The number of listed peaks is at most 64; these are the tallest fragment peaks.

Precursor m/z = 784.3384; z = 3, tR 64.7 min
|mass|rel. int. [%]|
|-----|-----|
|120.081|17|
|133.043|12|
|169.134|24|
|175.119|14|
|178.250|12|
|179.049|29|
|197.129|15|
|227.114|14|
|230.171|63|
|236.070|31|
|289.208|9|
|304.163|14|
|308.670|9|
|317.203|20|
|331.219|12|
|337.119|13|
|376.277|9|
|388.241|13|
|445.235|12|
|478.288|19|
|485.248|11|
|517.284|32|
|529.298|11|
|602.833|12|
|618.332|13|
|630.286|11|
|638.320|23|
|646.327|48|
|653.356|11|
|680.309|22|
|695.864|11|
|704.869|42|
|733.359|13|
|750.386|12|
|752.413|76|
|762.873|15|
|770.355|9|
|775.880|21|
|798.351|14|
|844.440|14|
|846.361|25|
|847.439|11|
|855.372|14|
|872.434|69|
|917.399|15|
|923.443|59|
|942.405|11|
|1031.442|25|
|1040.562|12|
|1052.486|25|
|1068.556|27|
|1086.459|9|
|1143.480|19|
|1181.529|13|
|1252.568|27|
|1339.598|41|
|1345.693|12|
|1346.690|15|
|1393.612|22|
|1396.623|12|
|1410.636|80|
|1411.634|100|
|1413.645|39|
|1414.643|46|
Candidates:
#1 (+229.16)-TFC(+57.02)C(+57.02)GSGSGLNASENM(+15.99)EER (prob. 0.90)
Molecular formula: C89[13C]4H148N27[15N]O37S3
Theoretical neutral mass: 2349.9827 Da
Matched intensity: 22%
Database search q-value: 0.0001
Protein match: 4Fe-4S ferredoxin, iron-sulfur binding (Dhaf_0257, B8G0Q6)
Protein positions: 440-458
Species: Desulfitobacterium hafniense
Peak annotations:
whole tag	230.171
y7-CH4SO	846.361
y9-CH4SO	1031.442
b3	638.320
b9	1143.480
b2	478.288
F immonium	120.081
y8-CH4SO	917.399
b4	798.351
y1	175.119
b5	855.372
y2	304.163
C(cam) immonium	133.043
b1	331.219
b6	942.405
y5-CH4SO	630.286
b8	1086.459
a4	770.355

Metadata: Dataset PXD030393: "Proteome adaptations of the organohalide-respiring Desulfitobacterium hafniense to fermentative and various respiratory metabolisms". The material is from Desulfitobacterium hafniense DCB-2. Conditions of this sample: strain: DCB-2; material: cells; extract: OFF-Gel peptide fraction; fraction: 01. Digestion protease: trypsin. Spectra from Orbitrap Fusion Lumos, fragmentation method HCD.